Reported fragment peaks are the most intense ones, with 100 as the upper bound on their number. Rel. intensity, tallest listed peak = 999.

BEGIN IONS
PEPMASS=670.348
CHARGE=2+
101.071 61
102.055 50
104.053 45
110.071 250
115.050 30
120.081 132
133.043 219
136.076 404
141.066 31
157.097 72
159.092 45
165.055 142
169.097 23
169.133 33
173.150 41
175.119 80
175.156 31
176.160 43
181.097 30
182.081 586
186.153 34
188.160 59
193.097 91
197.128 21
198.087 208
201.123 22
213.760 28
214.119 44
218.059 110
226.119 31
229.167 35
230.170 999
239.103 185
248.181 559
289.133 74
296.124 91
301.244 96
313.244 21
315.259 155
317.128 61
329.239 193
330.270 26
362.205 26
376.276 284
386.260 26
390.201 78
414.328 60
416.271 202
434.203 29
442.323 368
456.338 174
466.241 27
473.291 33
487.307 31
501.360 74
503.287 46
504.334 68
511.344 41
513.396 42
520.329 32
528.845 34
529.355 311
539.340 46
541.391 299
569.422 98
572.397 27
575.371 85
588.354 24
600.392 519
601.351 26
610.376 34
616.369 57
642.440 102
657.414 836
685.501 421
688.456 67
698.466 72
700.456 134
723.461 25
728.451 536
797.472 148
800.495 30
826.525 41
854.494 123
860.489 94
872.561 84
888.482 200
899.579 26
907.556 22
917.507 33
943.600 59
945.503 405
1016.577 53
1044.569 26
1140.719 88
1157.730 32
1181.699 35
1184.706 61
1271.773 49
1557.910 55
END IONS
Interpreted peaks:
- y1+, 182.081
- y2+, 239.103
- y3+, 296.124
- b1+, 329.239
- b2+, 416.271
- b3+, 529.355
- b4+, 600.392
- b5+, 657.414
- b6+, 728.451
- b7+, 888.482
- b8+, 945.503
- b9+, 1044.569
- b3-H2O+, 511.344
- a1+, 301.244
- a3+, 501.360
- a4+, 572.397
- a6+, 700.456
- a7+, 860.489
- a8+, 917.507
- a9+, 1016.577
- int(GVG), 214.119
- int(C[Carbamidomethyl]GV), 317.128
- immonium C(cam), 133.043
- immonium Y, 136.076
- intact tag, 230.170
Possible peptides:
1) [TMT6plex]-VSLAGAC[Carbamidomethyl]GVGGY - 99%
Modified residues: a TMT 6/10/11-plex tag on the N-terminus and carbamidomethylation on C7
Intensity explained: 51%
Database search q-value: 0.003
Taxon: Homo sapiens
Precursor neutral mass: 1338.681 Da
Cleavage: one end was not made by the enzyme
Residues the ladder does not order: none

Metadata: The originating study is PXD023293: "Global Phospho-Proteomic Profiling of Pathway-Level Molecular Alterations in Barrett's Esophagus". Sample from Homo sapiens. Sample details: material: esophageal biopsy; multiplexed: Barrett's esophagus, paired adjacent normal and non-Barrett's control biopsies. Digestion: trypsin. Mass spectrometer: Q Exactive HF-X. The peak lists were processed by MaxQuant, which moves fragments of known charge to their 1+ m/z.